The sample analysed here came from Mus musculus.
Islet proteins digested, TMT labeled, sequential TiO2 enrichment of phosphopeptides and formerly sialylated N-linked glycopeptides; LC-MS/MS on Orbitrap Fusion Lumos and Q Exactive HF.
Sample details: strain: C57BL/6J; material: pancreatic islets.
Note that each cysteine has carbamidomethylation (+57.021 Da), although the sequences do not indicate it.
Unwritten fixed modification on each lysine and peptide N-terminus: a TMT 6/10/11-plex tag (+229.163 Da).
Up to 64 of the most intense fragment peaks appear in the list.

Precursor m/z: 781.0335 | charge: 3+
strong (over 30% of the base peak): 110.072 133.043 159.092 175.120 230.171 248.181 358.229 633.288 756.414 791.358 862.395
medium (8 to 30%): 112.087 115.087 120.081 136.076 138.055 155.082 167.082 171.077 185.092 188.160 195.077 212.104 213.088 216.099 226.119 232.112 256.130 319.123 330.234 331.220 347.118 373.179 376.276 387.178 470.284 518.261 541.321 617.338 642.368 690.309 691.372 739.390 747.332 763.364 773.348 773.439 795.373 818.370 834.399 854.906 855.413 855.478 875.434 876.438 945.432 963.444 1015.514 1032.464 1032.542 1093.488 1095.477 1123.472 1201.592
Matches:
#1 QCN(deam)GTATCWCVNTAGVRR | very high, 99%
Monoisotopic mass: 2340.0724 Da; Precursor error: +2.7 ppm; Bonds covered: 12 of 17; Precursor neutral mass: 2340.079 Da
Annotated peaks: 175.120 [y1] | 331.220 [y2] | 773.439 [y7] | 1032.542 [y9] | 854.906 [y15++] | 358.229 [b1] | 518.261 [b2] | 633.288 [b3] | 690.309 [b4] | 791.358 [b5] | 862.395 [b6] | 963.444 [b7] | 1123.472 [b8] | 470.284 [y4-NH3] | 541.321 [y5-NH3] | 642.368 [y6-NH3] | 756.414 [y7-NH3] | 855.478 [y8-NH3] | 1015.514 [y9-NH3] | 1201.592 [y10-NH3] | 773.348 [b5-H2O] | 945.432 [b7-H2O] | 330.234 [a1] | 763.364 [a5] | 834.399 [a6] | 1095.477 [a8] | 216.099 [int NT] | 319.123 [int CW-CO] | 347.118 [int CW] | 112.087 [immonium R-NH3] | 133.043 [immonium C(cam)] | 159.092 [immonium W] | 230.171 [intact tag] | 855.413 [y15++ M+1]